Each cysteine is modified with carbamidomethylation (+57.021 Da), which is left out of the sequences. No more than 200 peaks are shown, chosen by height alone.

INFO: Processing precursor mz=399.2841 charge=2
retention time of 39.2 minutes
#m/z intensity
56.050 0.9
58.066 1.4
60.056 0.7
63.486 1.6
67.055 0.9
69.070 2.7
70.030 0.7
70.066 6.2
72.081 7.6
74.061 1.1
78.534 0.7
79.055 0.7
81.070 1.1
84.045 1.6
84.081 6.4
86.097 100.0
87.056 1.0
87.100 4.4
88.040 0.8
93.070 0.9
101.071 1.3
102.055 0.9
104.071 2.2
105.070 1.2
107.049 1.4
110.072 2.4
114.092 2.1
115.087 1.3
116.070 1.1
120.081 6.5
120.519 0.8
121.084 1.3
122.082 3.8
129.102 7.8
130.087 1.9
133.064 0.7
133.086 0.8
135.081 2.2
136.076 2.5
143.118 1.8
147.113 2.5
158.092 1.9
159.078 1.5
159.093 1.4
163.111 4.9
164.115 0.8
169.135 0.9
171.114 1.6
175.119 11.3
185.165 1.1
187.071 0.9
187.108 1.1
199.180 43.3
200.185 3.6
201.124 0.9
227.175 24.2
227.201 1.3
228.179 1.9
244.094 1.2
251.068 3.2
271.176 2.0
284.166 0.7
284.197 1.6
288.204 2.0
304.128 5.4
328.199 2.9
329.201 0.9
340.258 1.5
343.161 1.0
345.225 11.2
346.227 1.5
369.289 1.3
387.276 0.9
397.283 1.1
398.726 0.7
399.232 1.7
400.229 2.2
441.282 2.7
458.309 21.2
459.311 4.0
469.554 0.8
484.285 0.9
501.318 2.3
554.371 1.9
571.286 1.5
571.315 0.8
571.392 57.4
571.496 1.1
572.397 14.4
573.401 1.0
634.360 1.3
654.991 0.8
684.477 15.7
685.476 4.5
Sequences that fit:
1) IILLGLR: strong
Elemental formula: C38H72N10O8; Theoretical neutral mass: 796.5535 Da; Precursor error: +0.2 ppm; Observed mass: 796.554 Da; Order taken from the database: none
Fragment ions: y1 +R 175.12; y2 +L 288.20; y3 +G 345.23; y4 +L 458.31; y5 +L 571.39; y6 +I 684.48; b2 +II 227.18; b3 +L 340.26; y1-NH3 158.09; y2-NH3 271.18; y3-NH3 328.20; y4-NH3 441.28; y5-NH3 554.37; a2 199.18; int LG-CO 143.12; int LG 171.11; int LLG 284.20; int ILLG 397.28; Imm-L/I 86.10; Imm-L/I+i 87.10; a2+i 200.19; b2+i 228.18; y3-NH3+i 329.20; y3+i 346.23; y4+i 459.31; y5+i 572.40; y5+2i 573.40; y6+i 685.48

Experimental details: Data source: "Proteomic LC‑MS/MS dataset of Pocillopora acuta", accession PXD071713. Material from Pocillopora acuta was analysed. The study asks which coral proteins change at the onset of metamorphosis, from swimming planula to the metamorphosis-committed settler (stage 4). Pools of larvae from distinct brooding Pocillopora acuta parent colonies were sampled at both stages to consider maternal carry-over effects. Experimental condition: material: whole larvae (pool of 10); time: stage 4 settler. The proteins had been digested by trypsin. Fragmentation: HCD; instrument: Q Exactive HF.